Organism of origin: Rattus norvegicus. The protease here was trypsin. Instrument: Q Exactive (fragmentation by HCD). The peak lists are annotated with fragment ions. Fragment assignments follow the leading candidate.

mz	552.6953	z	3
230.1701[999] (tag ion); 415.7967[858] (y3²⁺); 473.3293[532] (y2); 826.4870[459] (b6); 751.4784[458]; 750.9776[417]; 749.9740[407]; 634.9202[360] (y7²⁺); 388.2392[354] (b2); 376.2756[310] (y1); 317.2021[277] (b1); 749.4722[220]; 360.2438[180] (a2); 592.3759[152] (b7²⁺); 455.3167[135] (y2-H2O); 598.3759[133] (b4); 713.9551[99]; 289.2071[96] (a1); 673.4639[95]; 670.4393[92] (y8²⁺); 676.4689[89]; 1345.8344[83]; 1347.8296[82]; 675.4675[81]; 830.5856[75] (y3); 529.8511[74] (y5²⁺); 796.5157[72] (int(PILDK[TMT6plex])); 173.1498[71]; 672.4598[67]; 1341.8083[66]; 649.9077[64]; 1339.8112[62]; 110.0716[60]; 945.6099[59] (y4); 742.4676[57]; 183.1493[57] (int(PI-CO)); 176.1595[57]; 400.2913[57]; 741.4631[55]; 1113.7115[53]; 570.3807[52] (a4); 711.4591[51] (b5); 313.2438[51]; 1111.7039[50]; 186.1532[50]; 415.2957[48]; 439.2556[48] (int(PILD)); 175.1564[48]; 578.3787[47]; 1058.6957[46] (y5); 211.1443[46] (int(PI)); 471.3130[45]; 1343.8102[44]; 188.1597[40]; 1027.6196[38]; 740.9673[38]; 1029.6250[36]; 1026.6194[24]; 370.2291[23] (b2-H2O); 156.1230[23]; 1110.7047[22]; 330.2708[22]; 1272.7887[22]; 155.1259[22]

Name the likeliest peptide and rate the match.
[TMT6plex]-SAPILDK[TMT6plex]PK[TMT6plex] (very high)

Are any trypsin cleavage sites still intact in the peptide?
Zero missed sites.